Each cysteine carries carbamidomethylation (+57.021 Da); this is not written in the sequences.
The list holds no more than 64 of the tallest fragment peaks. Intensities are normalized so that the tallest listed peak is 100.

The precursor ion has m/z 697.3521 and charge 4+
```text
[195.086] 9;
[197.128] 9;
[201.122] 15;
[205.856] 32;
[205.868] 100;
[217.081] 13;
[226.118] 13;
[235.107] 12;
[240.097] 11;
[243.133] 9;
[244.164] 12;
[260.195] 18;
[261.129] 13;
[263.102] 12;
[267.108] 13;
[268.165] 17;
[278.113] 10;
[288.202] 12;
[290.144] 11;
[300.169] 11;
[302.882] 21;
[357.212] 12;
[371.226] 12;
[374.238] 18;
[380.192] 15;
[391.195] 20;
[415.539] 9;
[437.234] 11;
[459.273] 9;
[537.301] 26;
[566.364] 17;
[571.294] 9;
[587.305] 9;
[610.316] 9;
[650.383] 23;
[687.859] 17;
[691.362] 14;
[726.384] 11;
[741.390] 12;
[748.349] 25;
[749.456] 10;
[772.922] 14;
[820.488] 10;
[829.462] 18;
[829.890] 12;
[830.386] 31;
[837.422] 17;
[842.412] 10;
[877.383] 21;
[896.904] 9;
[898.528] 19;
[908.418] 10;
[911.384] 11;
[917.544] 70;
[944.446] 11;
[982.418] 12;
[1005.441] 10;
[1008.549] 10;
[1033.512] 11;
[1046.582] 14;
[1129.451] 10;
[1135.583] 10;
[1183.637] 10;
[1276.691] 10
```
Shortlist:
1. FDKIEDM[Dioxidation]AM[Oxidation]LTFLHEPAVLYNLK (probable, 90%)
Calculated mass: 2785.3707 Da; Error: +3.1 ppm; Intensity explained: 39%; Cleavages seen: 16 of 22; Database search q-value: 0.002
Identified fragments:
- 917.544: y8
- 537.301: y4
- 748.349: b6
- 650.383: y5
- 391.195: b3
- 374.238: y3
- 260.195: y2
- 829.462: y14^2
- 268.165: internal PAV
- 380.192: internal LHE
- 772.922: y13^2
- 1046.582: y9
- 982.418: b8
- 371.226: internal KIE
- 357.212: y3-NH3
- 235.107: a2
- 263.102: b2
- 911.384: b7
- 820.488: y7
- 1183.637: y10
- 749.456: y6
- 1129.451: b9
- 459.273: y8^2

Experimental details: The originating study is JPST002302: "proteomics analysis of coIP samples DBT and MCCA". The sample is from Mus musculus. Conditions of this sample: genotype: wild type; treatment: anti-MCCA antibody pull-down. Digestion: trypsin. Instrument = Q Exactive; fragmentation = HCD.